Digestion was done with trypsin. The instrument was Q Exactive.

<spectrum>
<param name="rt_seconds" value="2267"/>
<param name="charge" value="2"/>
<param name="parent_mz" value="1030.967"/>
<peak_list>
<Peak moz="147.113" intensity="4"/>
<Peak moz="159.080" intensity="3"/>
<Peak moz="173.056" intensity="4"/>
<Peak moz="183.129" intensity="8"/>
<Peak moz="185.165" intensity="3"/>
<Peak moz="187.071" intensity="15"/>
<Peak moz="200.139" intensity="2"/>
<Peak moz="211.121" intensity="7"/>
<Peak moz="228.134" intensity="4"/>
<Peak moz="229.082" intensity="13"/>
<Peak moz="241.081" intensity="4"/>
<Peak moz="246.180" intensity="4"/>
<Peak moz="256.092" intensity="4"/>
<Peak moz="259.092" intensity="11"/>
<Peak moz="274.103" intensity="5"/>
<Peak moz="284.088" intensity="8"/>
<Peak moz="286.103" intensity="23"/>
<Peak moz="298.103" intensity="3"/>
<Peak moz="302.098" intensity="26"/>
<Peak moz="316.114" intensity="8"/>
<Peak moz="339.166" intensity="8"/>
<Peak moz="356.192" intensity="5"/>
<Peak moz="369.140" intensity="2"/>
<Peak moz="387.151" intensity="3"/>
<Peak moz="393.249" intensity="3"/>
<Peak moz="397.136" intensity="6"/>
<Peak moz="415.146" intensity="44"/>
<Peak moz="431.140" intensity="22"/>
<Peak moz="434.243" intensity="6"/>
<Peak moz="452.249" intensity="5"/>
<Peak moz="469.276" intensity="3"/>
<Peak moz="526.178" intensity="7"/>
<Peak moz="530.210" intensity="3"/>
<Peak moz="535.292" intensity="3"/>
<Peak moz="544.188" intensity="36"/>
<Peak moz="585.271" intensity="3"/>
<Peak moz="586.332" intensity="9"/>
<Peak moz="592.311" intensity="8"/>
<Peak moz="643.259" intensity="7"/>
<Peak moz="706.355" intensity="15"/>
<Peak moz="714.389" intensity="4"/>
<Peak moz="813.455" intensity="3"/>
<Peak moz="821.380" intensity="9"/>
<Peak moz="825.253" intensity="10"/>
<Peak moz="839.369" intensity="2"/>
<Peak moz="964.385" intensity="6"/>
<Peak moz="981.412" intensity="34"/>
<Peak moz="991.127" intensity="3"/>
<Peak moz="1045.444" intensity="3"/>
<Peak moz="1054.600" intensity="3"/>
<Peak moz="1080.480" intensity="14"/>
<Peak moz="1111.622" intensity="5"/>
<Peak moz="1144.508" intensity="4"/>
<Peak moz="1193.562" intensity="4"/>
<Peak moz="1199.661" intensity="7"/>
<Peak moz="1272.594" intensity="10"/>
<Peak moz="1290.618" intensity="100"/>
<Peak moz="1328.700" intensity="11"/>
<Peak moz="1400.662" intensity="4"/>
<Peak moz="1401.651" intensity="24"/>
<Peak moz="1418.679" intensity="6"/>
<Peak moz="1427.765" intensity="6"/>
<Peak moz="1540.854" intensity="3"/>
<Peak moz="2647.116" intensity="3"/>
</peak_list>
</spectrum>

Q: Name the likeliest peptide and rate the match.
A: {"(+42.01)-ADGEEVQPLVC(+57.02)DNGTGMVK": "99%"}

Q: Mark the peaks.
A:
mz,ion
1290.618,y12
415.146,b4
544.188,b5
981.412,y9
302.098,DGE internal
1401.651,y13-NH3
286.103,b3
431.140,DGEE internal
187.071,GE internal
706.355,y7
1080.480,y10
229.082,b2
259.092,EE internal
821.380,y8
316.114,GEE internal
284.088,DGE-H2O internal
592.311,y6
526.178,b5-H2O
643.259,b6
964.385,y9-NH3
1418.679,y13
397.136,b4-H2O
434.243,y4
228.134,VQ internal
173.056,DG internal
1193.562,y11
1400.662,y13-H2O
241.081,EE-H2O internal
147.113,y1
246.180,y2
387.151,a4
535.292,y5
585.271,PLVC(+57.02)D internal
298.103,GEE-H2O internal
200.139,VQ-CO internal

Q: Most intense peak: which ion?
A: The ion y12 gives the peak at m/z 1290.618; it corresponds to the last 12 residues (PLVCDNGTGMVK), charge 1+.

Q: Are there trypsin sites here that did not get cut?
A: No missed sites.

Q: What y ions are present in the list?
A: y1, y2, y4, y5, y6, y7, y8, y9, y10, y11, y12 and y13.

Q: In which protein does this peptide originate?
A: Actin 1 (Act1, Q6TYS2, Physcomitrium patens), residues 2 to 20.